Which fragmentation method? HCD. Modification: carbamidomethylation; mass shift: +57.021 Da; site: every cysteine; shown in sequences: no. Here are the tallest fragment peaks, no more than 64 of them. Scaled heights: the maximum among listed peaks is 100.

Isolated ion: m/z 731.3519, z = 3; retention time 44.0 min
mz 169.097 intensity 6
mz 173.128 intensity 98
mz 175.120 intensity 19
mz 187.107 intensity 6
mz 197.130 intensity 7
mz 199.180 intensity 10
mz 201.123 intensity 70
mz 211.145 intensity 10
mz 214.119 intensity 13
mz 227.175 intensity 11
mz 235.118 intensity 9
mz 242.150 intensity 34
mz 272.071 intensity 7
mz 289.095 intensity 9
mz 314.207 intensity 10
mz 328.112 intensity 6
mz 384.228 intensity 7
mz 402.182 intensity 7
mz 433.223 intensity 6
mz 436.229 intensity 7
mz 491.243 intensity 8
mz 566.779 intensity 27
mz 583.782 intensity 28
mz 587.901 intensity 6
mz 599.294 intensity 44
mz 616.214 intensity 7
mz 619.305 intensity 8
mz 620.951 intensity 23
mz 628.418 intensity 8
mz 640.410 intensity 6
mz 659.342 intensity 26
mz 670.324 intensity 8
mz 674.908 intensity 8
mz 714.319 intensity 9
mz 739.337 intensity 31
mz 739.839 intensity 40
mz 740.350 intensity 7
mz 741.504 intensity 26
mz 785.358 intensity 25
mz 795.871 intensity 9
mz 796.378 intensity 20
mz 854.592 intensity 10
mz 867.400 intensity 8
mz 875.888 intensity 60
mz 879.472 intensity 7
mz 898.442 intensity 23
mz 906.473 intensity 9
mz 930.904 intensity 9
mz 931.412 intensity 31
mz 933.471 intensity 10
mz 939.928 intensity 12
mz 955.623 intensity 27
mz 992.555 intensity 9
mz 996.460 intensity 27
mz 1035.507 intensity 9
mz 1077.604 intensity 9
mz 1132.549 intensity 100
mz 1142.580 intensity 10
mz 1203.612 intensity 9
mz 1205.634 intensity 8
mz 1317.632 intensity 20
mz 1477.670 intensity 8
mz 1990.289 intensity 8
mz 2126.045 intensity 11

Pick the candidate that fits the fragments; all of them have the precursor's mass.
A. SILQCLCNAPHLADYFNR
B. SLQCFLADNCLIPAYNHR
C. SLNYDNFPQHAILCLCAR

Candidate A, SILQCLCNAPHLADYFNR.

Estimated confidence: 0.99
Annotation: 169.097 = int. AP, 173.128 = a2, 175.120 = y1, 199.180 = int. IL-CO, 201.123 = b2, 227.175 = int. IL, 235.118 = int. PH, 242.150 = int. LQ, 289.095 = int. QC, 314.207 = b3, 402.182 = int. LQC, 436.229 = y3, 566.779 = y9 2+, 599.294 = y4, 714.319 = y5, 739.337 = y12 2+, 739.839 = y12 2+ iso1, 785.358 = y6, 795.871 = y13 2+, 875.888 = y14 2+, 898.442 = y7, 930.904 = y15-H2O 2+, 931.412 = y15-NH3 2+, 939.928 = y15 2+, 996.460 = y16 2+, 1035.507 = y8, 1132.549 = y9, 1203.612 = y10, 1317.632 = y11, 1477.670 = y12